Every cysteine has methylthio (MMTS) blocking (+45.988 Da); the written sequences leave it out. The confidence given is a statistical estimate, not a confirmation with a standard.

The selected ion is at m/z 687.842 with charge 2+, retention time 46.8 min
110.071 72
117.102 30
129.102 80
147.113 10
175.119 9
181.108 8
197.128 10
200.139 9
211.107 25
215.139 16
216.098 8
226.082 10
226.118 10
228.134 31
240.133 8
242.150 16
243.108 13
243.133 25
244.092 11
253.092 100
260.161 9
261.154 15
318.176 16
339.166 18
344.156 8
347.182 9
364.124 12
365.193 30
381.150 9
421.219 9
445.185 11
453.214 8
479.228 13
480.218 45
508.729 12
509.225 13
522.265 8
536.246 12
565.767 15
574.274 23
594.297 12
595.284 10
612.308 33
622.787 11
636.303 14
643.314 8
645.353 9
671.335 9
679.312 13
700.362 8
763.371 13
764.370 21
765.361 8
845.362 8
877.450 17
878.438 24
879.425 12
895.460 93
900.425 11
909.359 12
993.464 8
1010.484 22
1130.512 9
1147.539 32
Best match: VQHDPSVHTNQL
Probability: 99%
Modified residues: none; Chemical formula: C58H91N19O20; Calculated mass: 1373.6688 Da; Matched intensity: 62%; Bond coverage: 6 of 11; Protein: NAD-dependent malic enzyme, mitochondrial (MAE1, P36013); Organism: Saccharomyces cerevisiae; Measured neutral mass: 1373.669 Da
Interpreted peaks:
  260.161 y2
  612.308 y5
  895.460 y8
  1010.484 y9
  1147.539 y10
  574.274 y10++
  228.134 b2
  365.193 b3
  480.218 b4
  763.371 b7
  900.425 b8
  242.150 y2-H2O
  243.133 y2-NH3
  594.297 y5-H2O
  595.284 y5-NH3
  877.450 y8-H2O
  878.438 y8-NH3
  993.464 y9-NH3
  1130.512 y10-NH3
  565.767 y10-NH3++
  211.107 b2-NH3
  347.182 b3-H2O
  200.139 a2
  216.098 internal-TN
  243.108 internal-NQ
  253.092 internal-HD
  344.156 internal-TNQ
  381.150 internal-QHD
  421.219 internal-PSVH
  522.265 internal-PSVHT
  110.071 imm(H)

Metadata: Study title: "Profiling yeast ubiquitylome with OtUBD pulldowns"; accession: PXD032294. organism=Saccharomyces cerevisiae. Sample conditions: material: whole cell lysate, affinity pulldown eluate; medium: YPD; time: mid-exponential phase. Enzyme used for proteolysis: trypsin. Measurements were performed with Q Exactive as the instrument.